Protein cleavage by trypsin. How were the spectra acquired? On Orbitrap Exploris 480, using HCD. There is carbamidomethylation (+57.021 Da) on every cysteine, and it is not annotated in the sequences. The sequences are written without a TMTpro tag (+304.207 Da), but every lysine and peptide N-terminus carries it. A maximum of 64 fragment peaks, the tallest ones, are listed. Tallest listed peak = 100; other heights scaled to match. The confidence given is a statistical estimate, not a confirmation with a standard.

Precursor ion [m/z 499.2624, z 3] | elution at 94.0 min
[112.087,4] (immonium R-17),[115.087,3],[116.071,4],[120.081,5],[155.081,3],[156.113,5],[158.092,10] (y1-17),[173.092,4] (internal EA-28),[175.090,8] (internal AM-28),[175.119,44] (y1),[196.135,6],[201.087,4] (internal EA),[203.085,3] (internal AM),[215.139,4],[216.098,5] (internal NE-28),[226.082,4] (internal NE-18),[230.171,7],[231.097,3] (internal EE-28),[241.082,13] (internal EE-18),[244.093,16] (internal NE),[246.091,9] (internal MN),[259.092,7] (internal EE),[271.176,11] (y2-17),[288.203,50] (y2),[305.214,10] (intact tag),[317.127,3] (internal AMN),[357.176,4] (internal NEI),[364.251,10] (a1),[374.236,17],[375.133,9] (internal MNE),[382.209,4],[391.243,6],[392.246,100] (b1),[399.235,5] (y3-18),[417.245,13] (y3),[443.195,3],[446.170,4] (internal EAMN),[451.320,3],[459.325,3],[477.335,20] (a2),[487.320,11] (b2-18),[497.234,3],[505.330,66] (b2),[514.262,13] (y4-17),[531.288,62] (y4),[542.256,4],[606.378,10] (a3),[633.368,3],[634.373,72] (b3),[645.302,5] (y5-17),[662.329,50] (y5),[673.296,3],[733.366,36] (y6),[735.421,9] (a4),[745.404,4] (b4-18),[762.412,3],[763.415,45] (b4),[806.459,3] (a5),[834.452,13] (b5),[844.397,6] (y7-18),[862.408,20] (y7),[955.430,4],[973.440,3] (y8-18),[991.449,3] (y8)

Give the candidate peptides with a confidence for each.
#1 SIEEAMNEIR (prob. 0.99)